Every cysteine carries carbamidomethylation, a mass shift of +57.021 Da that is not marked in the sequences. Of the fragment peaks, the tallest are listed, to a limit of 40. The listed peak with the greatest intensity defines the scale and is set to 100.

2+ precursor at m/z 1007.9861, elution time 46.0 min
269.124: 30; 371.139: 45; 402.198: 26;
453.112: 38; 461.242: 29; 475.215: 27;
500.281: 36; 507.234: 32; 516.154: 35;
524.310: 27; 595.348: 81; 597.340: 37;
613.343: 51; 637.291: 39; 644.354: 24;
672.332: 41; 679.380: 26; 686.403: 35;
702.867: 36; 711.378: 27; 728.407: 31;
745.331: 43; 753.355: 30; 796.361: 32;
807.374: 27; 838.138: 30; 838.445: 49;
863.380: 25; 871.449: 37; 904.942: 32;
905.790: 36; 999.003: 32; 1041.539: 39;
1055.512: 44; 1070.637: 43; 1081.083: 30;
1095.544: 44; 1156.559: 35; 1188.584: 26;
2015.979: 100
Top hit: TIADVLDMTVEEAADFFK
Estimated probability: 0.60
Alternatives: none of these, probability 0.40
Annotation: 1055.512 = y9, 1156.559 = y10, 500.281 = b5, 1188.584 = b11, 595.348 = b6-18, 1041.539 = b10-18

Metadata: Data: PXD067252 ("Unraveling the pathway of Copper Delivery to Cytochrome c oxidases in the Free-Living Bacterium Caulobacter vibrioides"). Taxonomy: Caulobacter vibrioides NA1000. Sample conditions: strain: NA1000; material: whole cells. Digestion protease: trypsin. What were the spectra measured on? timsTOF Pro.